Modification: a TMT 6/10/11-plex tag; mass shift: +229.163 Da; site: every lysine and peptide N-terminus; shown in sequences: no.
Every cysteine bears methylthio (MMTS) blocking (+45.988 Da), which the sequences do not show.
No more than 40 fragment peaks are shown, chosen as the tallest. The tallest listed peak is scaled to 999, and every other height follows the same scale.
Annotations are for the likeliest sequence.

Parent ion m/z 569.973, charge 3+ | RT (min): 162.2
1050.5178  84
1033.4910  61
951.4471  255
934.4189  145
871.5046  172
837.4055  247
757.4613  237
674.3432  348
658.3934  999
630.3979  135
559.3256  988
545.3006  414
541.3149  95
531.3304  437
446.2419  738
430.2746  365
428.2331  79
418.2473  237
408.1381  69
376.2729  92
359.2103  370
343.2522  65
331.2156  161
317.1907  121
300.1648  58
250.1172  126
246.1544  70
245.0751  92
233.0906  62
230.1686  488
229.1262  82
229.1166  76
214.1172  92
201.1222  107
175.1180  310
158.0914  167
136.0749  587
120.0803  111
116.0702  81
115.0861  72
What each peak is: {"y1": 175.12, "y2": 246.15, "y3": 317.19, "y4": 430.27, "y5": 545.30, "y6": 674.34, "y7": 837.41, "y8": 951.45, "y9": 1050.52, "b1": 359.21, "b2": 446.24, "b3": 559.33, "b4": 658.39, "b5": 757.46, "b6": 871.50, "y1-NH3": 158.09, "y2-NH3": 229.13, "y3-NH3": 300.16, "y8-NH3": 934.42, "y9-NH3": 1033.49, "b2-H2O": 428.23, "b3-H2O": 541.31, "a1": 331.22, "a2": 418.25, "a3": 531.33, "a4": 630.40, "internal SL": 201.12, "internal VN": 214.12, "internal DL": 229.12, "internal ED": 245.08, "internal YED": 408.14, "Y immonium": 136.07, "intact tag": 230.17}
Match: ESLVVNYEDLAAR (very strong, 99%)
Formula: C72[13C]4H123N18[15N]O25
Theoretical neutral mass: 1706.9042 Da
Bond coverage: 12 of 12
Measured neutral mass: 1706.897 Da

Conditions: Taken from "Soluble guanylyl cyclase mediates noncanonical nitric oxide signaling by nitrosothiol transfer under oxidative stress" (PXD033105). Organisms in this study: Mus musculus and Rattus norvegicus. The digest was prepared with trypsin. The mass spectrometer used for acquisition was Q Exactive HF.